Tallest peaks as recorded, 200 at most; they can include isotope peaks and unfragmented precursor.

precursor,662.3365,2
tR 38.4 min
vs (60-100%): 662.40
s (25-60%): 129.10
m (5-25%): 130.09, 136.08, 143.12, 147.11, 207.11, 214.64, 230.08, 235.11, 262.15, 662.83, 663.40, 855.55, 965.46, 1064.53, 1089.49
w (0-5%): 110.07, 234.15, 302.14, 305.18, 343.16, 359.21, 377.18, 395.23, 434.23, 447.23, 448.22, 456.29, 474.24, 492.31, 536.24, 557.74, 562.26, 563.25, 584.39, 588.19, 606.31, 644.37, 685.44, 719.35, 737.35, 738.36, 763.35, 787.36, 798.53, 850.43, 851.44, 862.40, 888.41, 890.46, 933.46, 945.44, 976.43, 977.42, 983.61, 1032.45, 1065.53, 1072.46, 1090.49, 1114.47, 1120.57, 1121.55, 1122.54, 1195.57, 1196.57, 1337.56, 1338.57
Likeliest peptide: KMVDIMTAEASK - 99%
PTMs: none
Formula: C55H98N14O19S2
Mass error: +0.8 ppm
Share of listed intensity explained: 23%
Species: Plasmodium falciparum
Neutral mass: 1322.658 Da
Residues the ladder does not order: T7-A8
Peak annotations: {"129.10": "y1-H2O", "130.09": "y1-NH3", "147.11": "y1", "234.15": "y2", "305.18": "y3", "359.21": "b3", "434.23": "y4", "474.24": "b4", "606.31": "y6", "719.35": "y7-H2O", "737.35": "y7", "738.36": "y7 isotope", "850.43": "y8", "851.44": "y8 isotope", "890.46": "b8", "965.46": "y9", "1064.53": "y10", "1065.53": "y10 isotope", "1195.57": "y11", "1196.57": "y11 isotope"}

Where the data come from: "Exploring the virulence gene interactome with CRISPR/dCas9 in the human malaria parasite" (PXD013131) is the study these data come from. The analysed material came from Plasmodium falciparum 3D7. Recorded for this sample: strain: 3D7. The digestion used trypsin. Mass spectrometer: Q Exactive HF-X. Fragmentation method: HCD.